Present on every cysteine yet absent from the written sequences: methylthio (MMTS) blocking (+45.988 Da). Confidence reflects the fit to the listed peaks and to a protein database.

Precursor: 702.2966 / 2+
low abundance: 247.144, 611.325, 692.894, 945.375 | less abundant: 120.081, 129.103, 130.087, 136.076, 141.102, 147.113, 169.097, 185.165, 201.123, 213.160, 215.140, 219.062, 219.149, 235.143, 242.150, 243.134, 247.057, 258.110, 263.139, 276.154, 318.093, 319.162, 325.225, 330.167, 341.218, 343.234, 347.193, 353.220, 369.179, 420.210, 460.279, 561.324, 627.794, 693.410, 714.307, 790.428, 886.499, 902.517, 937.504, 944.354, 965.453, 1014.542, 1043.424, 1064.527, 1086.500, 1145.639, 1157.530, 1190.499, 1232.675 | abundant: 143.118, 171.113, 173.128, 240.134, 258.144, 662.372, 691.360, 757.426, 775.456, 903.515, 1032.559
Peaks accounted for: 691.360 y7; 1086.500 y10; 120.081 F immonium; 318.093 b3; 247.057 b2; 790.428 y8; 937.504 y9; 219.062 a2; 1157.530 y11; 147.113 y1; 627.794 y12++; 129.103 y1-H2O; 130.087 y1-NH3; 420.210 y4; 319.162 y3
Candidate: CPACFVGTITGDK, probability 99%
Molecular formula: C58H94N14O18S4
Precursor mass error: +2.4 ppm
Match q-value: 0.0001
From protein: Phosphoribosylformylglycinamidine synthase (Pfas, D4AB17)
Protein positions: 584-596
Taxon: Rattus norvegicus
Neutral mass: 1402.579 Da
Stretches of unproven order: G7-I9, G11-D12

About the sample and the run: The sample was obtained from Rattus norvegicus. The sample: strain: BXH6 recombinant inbred; material: liver; genotype: Tuft1 nonsense mutant. Peptides were generated by digestion with trypsin. Mass spectrometer Orbitrap Exploris 480, fragmentation HCD.